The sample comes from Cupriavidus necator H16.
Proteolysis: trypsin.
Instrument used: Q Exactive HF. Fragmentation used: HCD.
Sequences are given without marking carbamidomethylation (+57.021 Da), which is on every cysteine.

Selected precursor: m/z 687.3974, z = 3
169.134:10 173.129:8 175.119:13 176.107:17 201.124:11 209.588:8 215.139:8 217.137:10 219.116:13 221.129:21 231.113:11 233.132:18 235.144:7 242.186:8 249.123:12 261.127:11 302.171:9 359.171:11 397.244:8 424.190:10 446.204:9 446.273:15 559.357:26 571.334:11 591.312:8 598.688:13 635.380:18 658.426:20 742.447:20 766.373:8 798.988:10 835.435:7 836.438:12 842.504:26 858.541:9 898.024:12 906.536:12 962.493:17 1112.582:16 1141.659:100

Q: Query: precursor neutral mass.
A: The value is 2059.170 Da, the product of (m/z − 1.00728) and 3.

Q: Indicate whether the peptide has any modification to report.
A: None.

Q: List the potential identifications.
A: FTQSITLKPGESLVLTGLR
Chance of being right: 99%

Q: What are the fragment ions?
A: 173.13 = int. SI-CO | 175.12 = y1 | 201.12 = int. SI | 215.14 = int. IT | 221.13 = a2 | 231.11 = b2-H2O | 242.19 = int. LK | 249.12 = b2 | 302.17 = int. SIT | 359.17 = b3-H2O | 446.20 = b4-H2O | 446.27 = y4 | 559.36 = y5 | 571.33 = y11 2+ | 635.38 = y12 2+ | 658.43 = y6 | 742.45 = y14 2+ | 798.99 = y15 2+ | 842.50 = y16 2+ | 858.54 = y8 | 898.02 = y17-NH3 2+ | 906.54 = y17 2+ | 1141.66 = y11

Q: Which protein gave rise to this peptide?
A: Pilus assembly protein PilN (E6A55_33995, A0AAE5ZPE6), residues 497 to 515 (shared; other genes: 1).

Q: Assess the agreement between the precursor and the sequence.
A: Calculated m/z 687.3965 implies an error of +1.3 ppm.

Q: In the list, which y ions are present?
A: y1, y4, y5, y6, y8, y11, y12, y14, y15, y16 and y17.

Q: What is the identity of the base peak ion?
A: The ion y11 gives the peak at m/z 1141.659; it corresponds to the last 11 residues (PGESLVLTGLR), charge 1+.